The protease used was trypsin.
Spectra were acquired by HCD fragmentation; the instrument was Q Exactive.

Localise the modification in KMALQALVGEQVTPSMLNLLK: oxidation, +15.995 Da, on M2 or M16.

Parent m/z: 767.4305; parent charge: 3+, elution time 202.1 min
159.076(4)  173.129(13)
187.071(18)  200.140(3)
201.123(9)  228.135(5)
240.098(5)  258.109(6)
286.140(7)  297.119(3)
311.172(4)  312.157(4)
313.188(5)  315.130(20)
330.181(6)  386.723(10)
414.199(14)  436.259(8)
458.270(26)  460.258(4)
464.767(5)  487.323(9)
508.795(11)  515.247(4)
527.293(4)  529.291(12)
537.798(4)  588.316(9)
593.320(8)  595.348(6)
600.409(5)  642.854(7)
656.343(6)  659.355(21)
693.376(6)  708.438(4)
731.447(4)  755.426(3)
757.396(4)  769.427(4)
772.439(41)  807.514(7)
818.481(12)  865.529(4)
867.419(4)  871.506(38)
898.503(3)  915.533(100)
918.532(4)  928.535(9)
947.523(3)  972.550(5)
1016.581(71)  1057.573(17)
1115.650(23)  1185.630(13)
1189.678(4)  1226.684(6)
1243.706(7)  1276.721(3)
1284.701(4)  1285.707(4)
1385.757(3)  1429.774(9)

ion(s): b7 at 772.439, y8 at 915.533 and y9 at 1016.581 | fits: M2 | does not fit: M16. site: M2 | peptide: KM[Oxidation]ALQALVGEQVTPSMLNLLK.

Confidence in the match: confident, 99%
Identified fragments: 487.323 y4, 600.409 y5, 731.447 y6, 818.481 y7, 915.533 y8, 458.270 y8(2+), 1016.581 y9, 508.795 y9(2+), 1115.650 y10, 1243.706 y11, 1429.774 y13, 460.258 b4, 588.316 b5, 659.355 b6, 330.181 b6(2+), 772.439 b7, 386.723 b7(2+), 871.506 b8, 436.259 b8(2+), 928.535 b9, 464.767 b9(2+), 1057.573 b10, 529.291 b10(2+), 1185.630 b11, 593.320 b11(2+), 1284.701 b12, 642.854 b12(2+), 1385.757 b13, 693.376 b13(2+), 898.503 y8-NH3, 1226.684 y11-NH3, 708.438 b7-CH4SO, 807.514 b8-CH4SO, 159.076 internal-GE-CO, 173.129 internal-VT-CO, 187.071 internal-GE, 200.140 internal-QV-CO, 201.123 internal-VT, 228.135 internal-QV, 240.098 internal-EQ-H2O, 258.109 internal-EQ, 286.140 internal-VGE, 297.119 internal-GEQ-H2O, 313.188 internal-ALQ, 315.130 internal-GEQ, 414.199 internal-VGEQ, 656.343 internal-PSMLNL, 1285.707 b12 iso1